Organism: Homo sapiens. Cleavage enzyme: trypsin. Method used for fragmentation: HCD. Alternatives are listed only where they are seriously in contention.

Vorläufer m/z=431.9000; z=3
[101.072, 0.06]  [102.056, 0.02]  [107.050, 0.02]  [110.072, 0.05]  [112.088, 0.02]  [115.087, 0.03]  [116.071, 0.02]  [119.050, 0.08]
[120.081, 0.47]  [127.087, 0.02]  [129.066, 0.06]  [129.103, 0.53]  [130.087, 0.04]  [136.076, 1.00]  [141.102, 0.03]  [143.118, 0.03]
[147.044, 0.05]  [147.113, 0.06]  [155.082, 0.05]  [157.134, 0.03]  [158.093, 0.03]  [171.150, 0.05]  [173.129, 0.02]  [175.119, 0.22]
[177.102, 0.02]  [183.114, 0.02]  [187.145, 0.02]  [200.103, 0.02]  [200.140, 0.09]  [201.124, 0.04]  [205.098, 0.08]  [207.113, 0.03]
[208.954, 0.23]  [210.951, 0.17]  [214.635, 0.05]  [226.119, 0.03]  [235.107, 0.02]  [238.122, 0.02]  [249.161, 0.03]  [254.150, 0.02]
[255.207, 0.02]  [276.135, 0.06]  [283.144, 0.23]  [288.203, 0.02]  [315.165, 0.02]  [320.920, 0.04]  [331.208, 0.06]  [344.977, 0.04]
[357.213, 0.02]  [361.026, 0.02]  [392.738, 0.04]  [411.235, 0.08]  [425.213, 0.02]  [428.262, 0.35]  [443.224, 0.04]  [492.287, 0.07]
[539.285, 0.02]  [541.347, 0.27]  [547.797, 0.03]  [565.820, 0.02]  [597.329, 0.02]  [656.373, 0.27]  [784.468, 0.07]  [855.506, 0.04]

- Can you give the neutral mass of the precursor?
  Taking the proton mass 1.00728 off the m/z and then multiplying by 3 gives 1292.678 Da.

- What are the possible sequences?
  YFGAAKDLPGVR (90%)

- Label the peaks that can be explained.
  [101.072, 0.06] [internal GA-CO]  [102.056, 0.02] [?]  [107.050, 0.02] [?]  [110.072, 0.05] [?]  [112.088, 0.02] [Imm-R-NH3]  [115.087, 0.03] [?]  [116.071, 0.02] [?]  [119.050, 0.08] [?]
[120.081, 0.47] [Imm-F]  [127.087, 0.02] [internal PG-CO]  [129.066, 0.06] [internal GA]  [129.103, 0.53] [?]  [130.087, 0.04] [?]  [136.076, 1.00] [Imm-Y]  [141.102, 0.03] [?]  [143.118, 0.03] [?]
[147.044, 0.05] [?]  [147.113, 0.06] [?]  [155.082, 0.05] [internal PG]  [157.134, 0.03] [?]  [158.093, 0.03] [y1-NH3]  [171.150, 0.05] [?]  [173.129, 0.02] [?]  [175.119, 0.22] [y1]
[177.102, 0.02] [internal FG-CO]  [183.114, 0.02] [?]  [187.145, 0.02] [?]  [200.103, 0.02] [internal GAA]  [200.140, 0.09] [internal AK]  [201.124, 0.04] [?]  [205.098, 0.08] [internal FG]  [207.113, 0.03] [?]
[208.954, 0.23] [?]  [210.951, 0.17] [?]  [214.635, 0.05] [y4++]  [226.119, 0.03] [?]  [235.107, 0.02] [?]  [238.122, 0.02] [?]  [249.161, 0.03] [?]  [254.150, 0.02] [internal PGV]
[255.207, 0.02] [?]  [276.135, 0.06] [internal FGA]  [283.144, 0.23] [a2]  [288.203, 0.02] [?]  [315.165, 0.02] [internal AKD]  [320.920, 0.04] [?]  [331.208, 0.06] [y3]  [344.977, 0.04] [?]
[357.213, 0.02] [internal KDL]  [361.026, 0.02] [?]  [392.738, 0.04] [y7++]  [411.235, 0.08] [y4-NH3]  [425.213, 0.02] [b8-NH3++]  [428.262, 0.35] [y4]  [443.224, 0.04] [?]  [492.287, 0.07] [y10++]
[539.285, 0.02] [?]  [541.347, 0.27] [y5]  [547.797, 0.03] [?]  [565.820, 0.02] [y11++]  [597.329, 0.02] [?]  [656.373, 0.27] [y6]  [784.468, 0.07] [y7]  [855.506, 0.04] [y8]

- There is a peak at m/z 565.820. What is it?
  m/z 565.820 is y11++: the last 11 residues (FGAAKDLPGVR), charge 2+.